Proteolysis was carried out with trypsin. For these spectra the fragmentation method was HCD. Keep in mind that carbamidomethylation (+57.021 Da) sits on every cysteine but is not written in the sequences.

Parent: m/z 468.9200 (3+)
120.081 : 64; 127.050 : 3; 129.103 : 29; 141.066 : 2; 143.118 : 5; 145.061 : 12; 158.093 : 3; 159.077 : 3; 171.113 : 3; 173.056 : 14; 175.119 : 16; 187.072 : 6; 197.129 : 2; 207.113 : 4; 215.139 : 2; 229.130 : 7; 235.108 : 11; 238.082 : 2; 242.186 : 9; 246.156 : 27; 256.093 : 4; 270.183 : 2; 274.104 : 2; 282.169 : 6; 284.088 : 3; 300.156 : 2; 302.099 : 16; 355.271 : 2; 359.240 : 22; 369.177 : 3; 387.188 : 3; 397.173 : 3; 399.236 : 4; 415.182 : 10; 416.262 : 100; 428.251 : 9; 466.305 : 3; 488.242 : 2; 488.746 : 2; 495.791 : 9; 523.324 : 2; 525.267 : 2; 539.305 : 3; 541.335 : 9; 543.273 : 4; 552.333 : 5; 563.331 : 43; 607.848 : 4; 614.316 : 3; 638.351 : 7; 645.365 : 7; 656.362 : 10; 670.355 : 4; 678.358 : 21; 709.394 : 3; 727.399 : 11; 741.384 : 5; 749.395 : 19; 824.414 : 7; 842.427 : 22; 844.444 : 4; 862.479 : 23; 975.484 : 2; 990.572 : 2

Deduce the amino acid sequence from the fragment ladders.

Precursor neutral mass is 1403.738 Da (m/z 468.9200, charge state 3+).

y series from the C-terminal end, starting value H2O + H+ (19.018):
y1 175.119: +156.101 = R
y2 246.156: +71.037 = A
y3 359.240: +113.084 = L/I
y4 416.262: +57.022 = G
y5 563.331: +147.069 = F
y6 678.358: +115.027 = D
y7 749.395: +71.037 = A
y8 862.479: +113.084 = L/I
y9 990.572: +128.093 = K
From the last y ion to the intact peptide (MH+): 414.17 = a gap of unknown composition

Stepping through the b ions from the N-terminus, beginning from a proton (1.007):
b2 173.056: +172.049 = possibly D + G (order not shown)
b3 302.099: +129.043 = E
b4 415.182: +113.083 = L/I
b5 543.273: +128.091 = K
b6 656.362: +113.089 = L/I
b7 727.399: +71.037 = A
b8 842.427: +115.028 = D

Partial sequence: [172.049]ELKLADFGLAR. L is written for L/I.

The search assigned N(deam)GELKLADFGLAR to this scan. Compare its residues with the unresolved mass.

172.049: N(deam)G, 172.048 by calculation
Total: 1403.741 Da calculated, 1403.738 Da from the precursor.

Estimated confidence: near certain
Peak assignments:
ion	m/z
Imm-F	120.081
int(GL-CO)	143.118
a2	145.061
y1-NH3	158.093
int(GE-CO)	159.077
int(GL)	171.113
b2	173.056
y1	175.119
int(GE)	187.072
y2-NH3	229.130
int(LK)	242.186
y2	246.156
a3	274.104
y5++	282.169
b3-H2O	284.088
int(GEL)	300.156
b3	302.099
int(LKL)	355.271
y3	359.240
a4	387.188
b4-H2O	397.173
y4-NH3	399.236
b4	415.182
y4	416.262
int(GELK)	428.251
y9++	495.791
b5-H2O	525.267
b5	543.273
y10++	552.333
y5	563.331
y11-H2O++	607.848
b6-H2O	638.351
y12++	645.365
b6	656.362
y6	678.358
b7-H2O	709.394
b7	727.399
y7	749.395
b8-H2O	824.414
b8	842.427
y8	862.479
y9	990.572